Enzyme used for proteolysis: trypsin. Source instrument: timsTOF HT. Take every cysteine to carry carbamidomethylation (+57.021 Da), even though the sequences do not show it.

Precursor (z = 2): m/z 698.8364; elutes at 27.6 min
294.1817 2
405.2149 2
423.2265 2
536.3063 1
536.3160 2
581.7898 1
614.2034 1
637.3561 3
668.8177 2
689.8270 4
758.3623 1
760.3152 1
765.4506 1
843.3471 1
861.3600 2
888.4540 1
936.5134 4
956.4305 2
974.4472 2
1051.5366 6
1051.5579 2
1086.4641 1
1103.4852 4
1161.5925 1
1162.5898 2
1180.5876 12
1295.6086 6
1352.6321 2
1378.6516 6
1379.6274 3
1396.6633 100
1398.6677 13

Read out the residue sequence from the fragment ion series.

The precursor has m/z 698.8364 and charge 2+, which gives a neutral mass of 1395.658 Da.

Reading the y ions from the C-terminus, with water plus a proton (19.018) as the start:
y2 294.1817: +275.1639 = possibly F + K
y3 423.2265: +129.0448 = E
y4 536.3063: +113.0798 = L/I
y5 637.3561: +101.0498 = T
y6 765.4506: +128.0945 = K
y8 936.5134: +171.0628 = possibly G + N
y9 1051.5366: +115.0232 = D
y10 1180.5876: +129.0510 = E
y11 1295.6086: +115.0210 = D
Whole peptide (MH+) minus the last y ion: 101.06 = T

Take a proton (1.007) as the start and read the b series from the N-terminus:
b? 760.3152: +759.3079 = a stretch of undetermined residues
b? 861.3600: +101.0448 = T
b? 974.4472: +113.0872 = L/I
b? 1103.4852: +129.0380 = E
Between the last b ion and the whole peptide (MH+ - H2O): 275.17 = possibly F + K

That gives TDED<gap 171.0628>KTLE<gap 275.1639>; these steps do not settle the rest. Mass does not tell L from I, so L stands for either.

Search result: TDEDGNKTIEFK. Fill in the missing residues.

The gap of 171.0628 is GN, calculated 171.064.
The gap of 275.1639 is FK, calculated 275.163.
Total: 1395.652 Da calculated, 1395.658 Da from the precursor.

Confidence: 99%
Ions assigned:
294.1817  y2
405.2149  y3-H2O
423.2265  y3
536.3063  y4
581.7898  y10-H2O++
614.2034  b6-H2O
637.3561  y5
689.8270  parent-H2O++
760.3152  b7
765.4506  y6
843.3471  b8-H2O
861.3600  b8
936.5134  y8
956.4305  b9-H2O
974.4472  b9
1051.5366  y9
1086.4641  b10-NH3
1103.4852  b10
1162.5898  y10-H2O
1180.5876  y10
1295.6086  y11
1396.6633  parent